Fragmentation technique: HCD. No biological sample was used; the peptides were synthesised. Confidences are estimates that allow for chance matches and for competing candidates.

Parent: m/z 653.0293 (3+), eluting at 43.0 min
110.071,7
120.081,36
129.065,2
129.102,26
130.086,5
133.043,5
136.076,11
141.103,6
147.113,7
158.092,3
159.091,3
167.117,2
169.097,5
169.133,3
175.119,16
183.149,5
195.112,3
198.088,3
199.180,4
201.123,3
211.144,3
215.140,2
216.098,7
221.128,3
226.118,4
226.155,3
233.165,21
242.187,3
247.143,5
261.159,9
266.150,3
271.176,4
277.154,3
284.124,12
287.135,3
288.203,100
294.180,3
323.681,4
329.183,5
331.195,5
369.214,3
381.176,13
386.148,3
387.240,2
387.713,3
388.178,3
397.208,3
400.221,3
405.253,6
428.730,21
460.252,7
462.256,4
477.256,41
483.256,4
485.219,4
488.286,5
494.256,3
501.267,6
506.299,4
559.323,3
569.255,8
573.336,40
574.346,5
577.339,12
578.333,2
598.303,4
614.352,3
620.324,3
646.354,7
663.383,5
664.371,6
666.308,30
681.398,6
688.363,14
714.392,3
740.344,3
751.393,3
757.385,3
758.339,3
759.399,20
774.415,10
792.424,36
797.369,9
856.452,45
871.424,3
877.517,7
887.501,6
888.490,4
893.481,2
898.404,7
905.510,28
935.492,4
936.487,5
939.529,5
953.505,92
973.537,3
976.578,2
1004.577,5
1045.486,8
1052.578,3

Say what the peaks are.
imm Y (136.076), int PA-CO (141.103), y1-NH3 (158.092), int PP-CO (167.117), int PA (169.097), y1 (175.119), int PP (195.112), int SQ-H2O (198.088), int LT (215.140), int SQ (216.098), int PPA (266.150), y2-NH3 (271.176), int YL (277.154), int PAD (284.124), int ASQ (287.135), y2 (288.203), int VPP (294.180), b6-H2O²⁺ (323.681), int SQL (329.183), int PPAD (381.176), b3-H2O (387.240), b7-H2O²⁺ (387.713), int PADI (397.208), int ASQL (400.221), b3 (405.253), y8²⁺ (428.730), y4 (460.252), y9²⁺ (477.256), b4-H2O (488.286), b4 (506.299), b5-H2O (559.323), int PADIGD (569.255), y5 (573.336), b5 (577.339), b6-H2O (646.354), b6 (664.371), y6 (688.363), y7 (759.399), b7-H2O (774.415), b7 (792.424), y8 (856.452), a8 (877.517), b8-H2O (887.501), b8-NH3 (888.490), b8 (905.510), y9-H2O (935.492), y9-NH3 (936.487), y9 (953.505), a9 (976.578), b9 (1004.577), y10 (1052.578)

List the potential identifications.
* KYLTASQLVPPADIGDLR (99%)